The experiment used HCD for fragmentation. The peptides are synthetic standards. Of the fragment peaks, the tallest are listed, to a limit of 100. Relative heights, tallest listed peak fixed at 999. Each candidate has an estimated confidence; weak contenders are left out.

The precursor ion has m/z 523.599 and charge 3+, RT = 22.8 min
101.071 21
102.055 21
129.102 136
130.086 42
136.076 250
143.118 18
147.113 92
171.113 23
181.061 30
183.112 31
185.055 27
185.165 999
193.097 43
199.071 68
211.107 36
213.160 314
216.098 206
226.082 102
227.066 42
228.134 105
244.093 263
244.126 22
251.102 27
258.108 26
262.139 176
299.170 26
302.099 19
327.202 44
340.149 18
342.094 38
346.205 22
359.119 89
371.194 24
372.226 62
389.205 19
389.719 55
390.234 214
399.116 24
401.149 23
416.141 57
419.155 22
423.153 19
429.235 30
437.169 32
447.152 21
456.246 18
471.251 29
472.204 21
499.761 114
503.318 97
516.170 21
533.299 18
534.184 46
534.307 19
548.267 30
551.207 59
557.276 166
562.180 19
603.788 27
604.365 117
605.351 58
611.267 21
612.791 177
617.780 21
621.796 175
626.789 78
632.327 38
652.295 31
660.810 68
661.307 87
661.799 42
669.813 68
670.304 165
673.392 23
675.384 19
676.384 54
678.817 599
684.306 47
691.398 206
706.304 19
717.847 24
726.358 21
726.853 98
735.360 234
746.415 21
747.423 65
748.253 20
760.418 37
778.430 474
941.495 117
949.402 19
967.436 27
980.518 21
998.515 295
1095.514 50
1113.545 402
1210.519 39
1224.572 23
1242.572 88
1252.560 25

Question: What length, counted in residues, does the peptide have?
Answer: A total of 14 residues.

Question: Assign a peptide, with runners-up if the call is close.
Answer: VLNEDGYSSTIKDK, secure

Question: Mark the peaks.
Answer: 102.055 [imm. E], 129.102 [y1-H2O], 130.086 [y1-NH3], 136.076 [imm. Y], 147.113 [y1], 185.165 [a2], 213.160 [b2], 216.098 [int(NE-CO)], 226.082 [int(NE-H2O)], 228.134 [int(LN)], 244.093 [int(NE)], 244.126 [y2-H2O], 251.102 [int(YS)], 262.139 [y2], 302.099 [int(EDG)], 327.202 [b3], 346.205 [y6++], 359.119 [int(NED)], 372.226 [y3-H2O], 389.205 [int(SSTI)], 389.719 [y7++], 390.234 [y3], 416.141 [int(NEDG)], 423.153 [int(DGYS)], 456.246 [b4], 471.251 [y8++], 472.204 [int(LNED)], 499.761 [y9++], 503.318 [y4], 548.267 [y10-H2O++], 557.276 [y10++], 604.365 [y5], 611.267 [b6-NH3], 612.791 [y11-H2O++], 621.796 [y11++], 669.813 [y12-H2O++], 670.304 [y12-NH3++], 673.392 [y6-H2O], 678.817 [y12++], 691.398 [y6], 726.358 [y13-H2O++], 726.853 [y13-NH3++], 735.360 [y13++], 760.418 [y7-H2O], 778.430 [y7], 941.495 [y8], 998.515 [y9], 1113.545 [y10], 1224.572 [y11-H2O]

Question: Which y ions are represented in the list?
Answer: y1, y2, y3, y4, y5, y6, y7, y8, y9, y10, y11, y12 and y13.

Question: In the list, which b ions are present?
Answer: b2, b3 and b4.

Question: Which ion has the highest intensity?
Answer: The ion at m/z 185.165 is a2, corresponding to the first 2 residues (VL), charge 1+, minus CO.